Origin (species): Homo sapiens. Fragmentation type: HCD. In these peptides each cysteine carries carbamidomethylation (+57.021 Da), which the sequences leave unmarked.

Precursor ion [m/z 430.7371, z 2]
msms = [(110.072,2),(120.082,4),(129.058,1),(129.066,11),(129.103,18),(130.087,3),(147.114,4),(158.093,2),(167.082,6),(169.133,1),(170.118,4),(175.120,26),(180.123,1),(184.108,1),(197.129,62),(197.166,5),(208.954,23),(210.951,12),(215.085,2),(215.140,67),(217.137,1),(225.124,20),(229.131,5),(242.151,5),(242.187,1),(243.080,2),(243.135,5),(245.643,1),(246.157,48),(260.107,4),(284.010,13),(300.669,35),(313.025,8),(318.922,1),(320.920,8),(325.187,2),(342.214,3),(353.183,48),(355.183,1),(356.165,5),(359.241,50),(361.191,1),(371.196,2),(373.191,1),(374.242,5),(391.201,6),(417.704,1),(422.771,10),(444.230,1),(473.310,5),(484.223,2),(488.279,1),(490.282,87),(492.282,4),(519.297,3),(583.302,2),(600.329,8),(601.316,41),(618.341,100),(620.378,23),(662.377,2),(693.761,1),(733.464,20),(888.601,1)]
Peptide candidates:
* EIQMLAR | medium
Neutral mass: 859.460 Da
Assigned peaks: 618.34: y5, 490.28: y4, 215.14: a2, 359.24: y3, 353.18: b3-H2O, 246.16: y2, 601.32: y5-NH3, 175.12: y1, 225.12: b2-H2O, 243.14: b2, 242.15: int. IQ, 229.13: y2-NH3, 260.11: int. QM, 342.21: y3-NH3, 158.09: y1-NH3, 371.20: b3, 484.22: b4-H2O, 373.19: int. IQM, 444.23: int. QMLA, 245.64: y4(2+)